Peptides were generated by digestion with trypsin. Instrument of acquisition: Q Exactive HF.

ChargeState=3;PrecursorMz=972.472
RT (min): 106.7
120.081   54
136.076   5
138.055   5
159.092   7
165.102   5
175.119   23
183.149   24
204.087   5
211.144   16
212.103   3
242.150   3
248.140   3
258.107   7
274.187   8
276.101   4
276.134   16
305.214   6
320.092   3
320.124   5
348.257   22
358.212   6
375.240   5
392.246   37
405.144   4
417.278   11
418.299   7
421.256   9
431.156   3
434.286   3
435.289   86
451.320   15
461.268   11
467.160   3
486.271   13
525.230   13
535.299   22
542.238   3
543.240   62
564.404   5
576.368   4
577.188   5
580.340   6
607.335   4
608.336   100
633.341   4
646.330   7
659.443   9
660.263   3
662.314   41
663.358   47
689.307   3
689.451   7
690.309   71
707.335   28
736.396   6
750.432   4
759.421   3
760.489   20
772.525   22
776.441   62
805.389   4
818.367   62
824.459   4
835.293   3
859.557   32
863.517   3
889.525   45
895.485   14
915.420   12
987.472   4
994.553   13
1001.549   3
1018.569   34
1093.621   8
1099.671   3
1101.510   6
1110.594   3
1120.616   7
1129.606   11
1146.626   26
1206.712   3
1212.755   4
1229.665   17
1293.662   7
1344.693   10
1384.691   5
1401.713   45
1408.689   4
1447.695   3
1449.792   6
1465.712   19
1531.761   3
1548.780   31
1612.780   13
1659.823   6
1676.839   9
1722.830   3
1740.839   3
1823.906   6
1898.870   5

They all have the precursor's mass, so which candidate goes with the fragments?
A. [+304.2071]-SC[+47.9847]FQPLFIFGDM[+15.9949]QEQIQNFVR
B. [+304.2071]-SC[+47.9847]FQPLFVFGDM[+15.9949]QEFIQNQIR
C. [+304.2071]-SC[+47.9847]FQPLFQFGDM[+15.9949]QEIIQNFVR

C = [+304.2071]-SC[+47.9847]FQPLFQFGDM[+15.9949]QEIIQNFVR. Matching the b and y ions to the spectrum gives 12 for A, 7 for B and 19 for C.

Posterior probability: 90%
Interpreted peaks: 120.081: Imm-F; 175.119: y1; 183.149: internal-PL-CO; 211.144: internal-PL; 242.150: internal-IQ; 248.140: internal-FQ-CO; 258.107: internal-QE; 274.187: y2; 276.101: internal-M[+15.9949]Q; 276.134: internal-FQ; 305.214: whole tag; 320.092: internal-GDM[+15.9949]; 320.124: internal-FGD; 358.212: internal-PLF; 392.246: b1; 405.144: internal-M[+15.9949]QE; 421.256: y3; 467.160: internal-FGDM[+15.9949]; 486.271: internal-FQPL; 525.230: b2-H2O; 535.299: y4; 543.240: b2; 633.341: internal-PLFQF; 646.330: y5-NH3; 662.314: a3; 663.358: y5; 690.309: b3; 759.421: y6-NH3; 776.441: y6; 818.367: b4; 889.525: y7; 915.420: b5; 1001.549: y8-NH3; 1018.569: y8; 1129.606: y9-NH3; 1146.626: y9; 1229.665: y10-CH4SO; 1293.662: y10; 1344.693: y11-CH4SO; 1401.713: y12-CH4SO; 1408.689: y11; 1447.695: y12-H2O; 1465.712: y12; 1548.780: y13-CH4SO; 1612.780: y13; 1676.839: y14-CH4SO; 1722.830: y14-H2O; 1740.839: y14; 1823.906: y15-CH4SO